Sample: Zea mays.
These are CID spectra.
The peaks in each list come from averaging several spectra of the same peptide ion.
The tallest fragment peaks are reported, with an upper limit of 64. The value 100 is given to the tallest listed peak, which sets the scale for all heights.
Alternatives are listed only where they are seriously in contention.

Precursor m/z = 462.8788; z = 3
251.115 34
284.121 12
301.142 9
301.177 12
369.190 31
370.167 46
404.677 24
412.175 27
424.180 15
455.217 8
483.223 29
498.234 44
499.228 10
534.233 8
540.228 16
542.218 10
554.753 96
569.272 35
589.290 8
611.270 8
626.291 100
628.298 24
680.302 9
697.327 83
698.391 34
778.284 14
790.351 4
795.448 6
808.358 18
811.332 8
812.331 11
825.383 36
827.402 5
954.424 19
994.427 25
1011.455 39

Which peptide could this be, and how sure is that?
MFPGEQAGAEGHR
Conf.: 99%
Other possibilities: none close

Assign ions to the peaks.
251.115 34 a2
284.121 12 PGE internal
301.142 9 ?
301.177 12 ?
369.190 31 y3
370.167 46 y11³⁺
404.677 24 y8-NH3²⁺
412.175 27 PGEQ internal
424.180 15 ?
455.217 8 ?
483.223 29 ?
498.234 44 y4
499.228 10 y4 iso1
534.233 8 ?
540.228 16 PGEQAG internal
542.218 10 ?
554.753 96 y11²⁺
569.272 35 y5
589.290 8 ?
611.270 8 ?
626.291 100 y6
628.298 24 ?
680.302 9 y7-NH3
697.327 83 y7
698.391 34 ?
778.284 14 ?
790.351 4 ?
795.448 6 ?
808.358 18 y8-NH3
811.332 8 ?
812.331 11 ?
825.383 36 y8
827.402 5 ?
954.424 19 y9
994.427 25 y10-NH3
1011.455 39 y10